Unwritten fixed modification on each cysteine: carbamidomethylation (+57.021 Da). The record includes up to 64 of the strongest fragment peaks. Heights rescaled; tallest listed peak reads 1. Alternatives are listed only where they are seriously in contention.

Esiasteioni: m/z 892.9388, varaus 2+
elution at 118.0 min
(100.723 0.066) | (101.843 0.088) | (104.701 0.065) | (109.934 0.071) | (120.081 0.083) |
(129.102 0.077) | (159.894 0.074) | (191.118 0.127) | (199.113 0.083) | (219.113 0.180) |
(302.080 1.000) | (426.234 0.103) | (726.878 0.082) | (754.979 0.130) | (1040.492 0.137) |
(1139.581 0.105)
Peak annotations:
- y9, 1040.492
- y10, 1139.581
- b2, 219.113
- y1-H2O, 129.102
- a2, 191.118
- int PTQV, 426.234
- Imm-F, 120.081
Sequence: AFTPTQVMGMM[Oxidation]LSNLK
Conf.: 20%
Next best: AFTPTQVMGM[Oxidation]MLSNLK (prob. 20%); AFTPTQVM[Oxidation]GMMLSNLK (prob. 20%)

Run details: In terms of species, the sample is from Arabidopsis thaliana. Experimental condition: strain: Columbia-0; genotype: wild type. The peptides come from proteins digested with trypsin. Note that the data were acquired on Q Exactive HF with HCD fragmentation.